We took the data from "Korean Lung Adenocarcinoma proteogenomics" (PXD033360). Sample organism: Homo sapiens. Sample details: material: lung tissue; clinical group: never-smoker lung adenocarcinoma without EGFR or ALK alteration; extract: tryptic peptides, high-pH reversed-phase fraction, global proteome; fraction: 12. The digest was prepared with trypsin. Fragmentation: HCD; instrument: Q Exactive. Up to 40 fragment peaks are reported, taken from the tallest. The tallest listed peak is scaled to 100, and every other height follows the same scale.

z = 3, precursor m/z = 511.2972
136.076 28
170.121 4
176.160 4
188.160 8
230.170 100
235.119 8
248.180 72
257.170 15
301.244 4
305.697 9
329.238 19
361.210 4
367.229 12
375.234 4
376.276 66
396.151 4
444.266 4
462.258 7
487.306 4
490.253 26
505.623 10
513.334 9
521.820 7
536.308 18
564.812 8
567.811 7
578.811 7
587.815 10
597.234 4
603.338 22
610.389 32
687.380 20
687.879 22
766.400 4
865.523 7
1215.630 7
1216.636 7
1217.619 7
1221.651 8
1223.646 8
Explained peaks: 376.276 -> y1, 513.334 -> y2, 257.170 -> y2++, 610.389 -> y3, 305.697 -> y3++, 521.820 -> y6++, 361.210 -> b1, 490.253 -> b2, 603.338 -> b3, 766.400 -> b4, 578.811 -> b7++, 375.234 -> y4-NH3++, 462.258 -> a2, 505.623 -> precursor-NH3+++, 235.119 -> int PH, 136.076 -> imm Y, 230.170 -> tag ion
Assignment: (+229.16)-MEIYRPHK(+229.16)
ID confidence: 99%
Mods: a TMT 6/10/11-plex tag on the N-terminus and a TMT 6/10/11-plex tag on K8
Monoisotopic mass: 1530.8746 Da
Matched intensity: 57%
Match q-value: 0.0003
Observed mass: 1530.870 Da